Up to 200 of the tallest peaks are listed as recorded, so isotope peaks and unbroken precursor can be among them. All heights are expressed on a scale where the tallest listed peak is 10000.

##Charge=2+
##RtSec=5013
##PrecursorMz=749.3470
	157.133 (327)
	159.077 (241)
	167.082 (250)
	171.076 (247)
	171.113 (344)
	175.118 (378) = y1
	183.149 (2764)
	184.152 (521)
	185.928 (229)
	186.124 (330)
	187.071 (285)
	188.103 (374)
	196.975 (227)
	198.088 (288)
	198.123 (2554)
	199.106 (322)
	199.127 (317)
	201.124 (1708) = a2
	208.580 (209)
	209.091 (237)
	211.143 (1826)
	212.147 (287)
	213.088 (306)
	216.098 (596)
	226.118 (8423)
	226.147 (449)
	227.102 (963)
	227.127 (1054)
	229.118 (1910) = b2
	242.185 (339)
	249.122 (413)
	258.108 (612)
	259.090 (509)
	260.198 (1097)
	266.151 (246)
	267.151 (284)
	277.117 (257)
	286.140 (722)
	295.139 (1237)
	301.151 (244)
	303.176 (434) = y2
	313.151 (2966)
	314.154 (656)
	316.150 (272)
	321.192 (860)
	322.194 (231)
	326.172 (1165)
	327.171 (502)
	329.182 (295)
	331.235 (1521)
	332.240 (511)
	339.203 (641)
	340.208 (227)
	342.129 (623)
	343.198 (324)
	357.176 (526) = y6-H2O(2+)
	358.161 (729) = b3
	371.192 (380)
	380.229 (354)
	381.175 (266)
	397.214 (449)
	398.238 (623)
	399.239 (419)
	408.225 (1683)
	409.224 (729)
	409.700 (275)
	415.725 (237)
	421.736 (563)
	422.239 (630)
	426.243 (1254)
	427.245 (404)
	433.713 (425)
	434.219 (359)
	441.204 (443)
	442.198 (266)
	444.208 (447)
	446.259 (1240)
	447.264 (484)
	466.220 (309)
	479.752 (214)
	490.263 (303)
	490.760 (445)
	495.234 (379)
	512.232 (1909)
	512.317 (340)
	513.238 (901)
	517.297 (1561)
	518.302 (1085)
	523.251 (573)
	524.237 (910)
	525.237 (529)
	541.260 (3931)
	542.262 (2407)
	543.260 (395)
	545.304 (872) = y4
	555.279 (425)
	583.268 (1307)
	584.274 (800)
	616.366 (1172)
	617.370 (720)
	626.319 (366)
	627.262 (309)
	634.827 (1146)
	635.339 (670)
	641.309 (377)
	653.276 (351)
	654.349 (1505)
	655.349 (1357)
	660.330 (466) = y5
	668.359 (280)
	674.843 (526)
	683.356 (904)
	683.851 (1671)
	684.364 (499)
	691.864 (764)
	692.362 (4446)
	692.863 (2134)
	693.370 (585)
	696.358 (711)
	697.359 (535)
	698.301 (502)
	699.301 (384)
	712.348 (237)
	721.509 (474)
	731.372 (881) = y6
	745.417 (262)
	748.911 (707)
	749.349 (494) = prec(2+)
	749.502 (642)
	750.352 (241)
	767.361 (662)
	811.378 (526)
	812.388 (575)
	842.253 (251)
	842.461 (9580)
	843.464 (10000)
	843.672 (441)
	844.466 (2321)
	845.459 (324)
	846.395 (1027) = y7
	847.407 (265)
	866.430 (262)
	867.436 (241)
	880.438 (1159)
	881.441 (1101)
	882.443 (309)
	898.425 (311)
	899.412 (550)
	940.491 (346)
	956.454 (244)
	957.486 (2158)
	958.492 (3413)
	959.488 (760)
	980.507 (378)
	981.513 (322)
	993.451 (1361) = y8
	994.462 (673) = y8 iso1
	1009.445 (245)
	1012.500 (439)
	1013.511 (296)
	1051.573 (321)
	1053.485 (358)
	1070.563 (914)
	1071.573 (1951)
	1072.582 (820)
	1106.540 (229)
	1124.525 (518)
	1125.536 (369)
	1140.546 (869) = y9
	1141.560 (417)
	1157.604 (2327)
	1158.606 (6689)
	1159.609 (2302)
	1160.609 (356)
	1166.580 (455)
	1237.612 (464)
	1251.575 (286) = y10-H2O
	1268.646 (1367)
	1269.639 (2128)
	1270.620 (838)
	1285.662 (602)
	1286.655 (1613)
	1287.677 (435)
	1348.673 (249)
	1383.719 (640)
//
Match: VEEFFDADIEQR
Confidence in the match: high
Chemical formula: C66H96N16O24
Bonds covered: 9 of 11
Observed mass: 1496.679 Da
Stretches of unproven order: V1-E2, I9-E10
Looks chimeric with: IPQSLDPEVADAIK (2+, m/z 748.40): 211.143 = b2, 260.198 = y2, 331.235 = y3, 339.203 = b3, 446.259 = y4, 517.297 = y5, 616.366 = y6, 654.349 = b6, 842.461 = y8, 880.438 = b8, 957.486 = y9, 1157.604 = y11, 1285.662 = y12

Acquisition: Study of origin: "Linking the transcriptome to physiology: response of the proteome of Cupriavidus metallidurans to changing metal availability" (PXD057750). Sample species: Cupriavidus metallidurans CH34. Conditions of this sample: medium: Tris-buffered mineral salt medium with sodium gluconate. The protease used was trypsin. Spectra were recorded on Orbitrap Exploris 480 using HCD fragmentation.